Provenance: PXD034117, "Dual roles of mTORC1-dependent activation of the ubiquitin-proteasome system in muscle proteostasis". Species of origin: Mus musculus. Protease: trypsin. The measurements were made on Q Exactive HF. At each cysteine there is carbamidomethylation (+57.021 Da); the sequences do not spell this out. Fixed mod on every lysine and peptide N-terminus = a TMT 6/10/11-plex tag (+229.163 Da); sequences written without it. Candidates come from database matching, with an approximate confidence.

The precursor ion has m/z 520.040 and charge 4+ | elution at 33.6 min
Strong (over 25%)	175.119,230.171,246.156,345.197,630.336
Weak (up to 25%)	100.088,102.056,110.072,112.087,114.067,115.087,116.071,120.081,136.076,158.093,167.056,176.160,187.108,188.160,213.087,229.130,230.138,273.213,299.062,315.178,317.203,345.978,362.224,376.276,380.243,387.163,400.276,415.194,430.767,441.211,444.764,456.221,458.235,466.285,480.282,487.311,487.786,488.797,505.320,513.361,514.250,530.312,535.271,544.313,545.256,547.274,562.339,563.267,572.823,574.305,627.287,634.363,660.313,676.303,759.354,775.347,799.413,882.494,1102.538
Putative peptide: GKDEAQGDLAEEK
Assignment confidence: 0.99
Lower-ranked matches: none close
Modified residues: only the fixed ones
Chemical formula: C80[13C]12H152N19[15N]3O31
Share of listed intensity explained: 29%
Taxon: Mus musculus
Precursor neutral mass: 2076.131 Da
Annotated peaks: y1 at 376.276, y2 at 505.320, y3 at 634.363, b3^2 at 380.243, b4^2 at 444.764, b5^2 at 480.282, b6^2 at 544.313, b7^2 at 572.823, b8^2 at 630.336, y2-18 at 487.311, immonium E at 102.056, cleaved tag at 230.171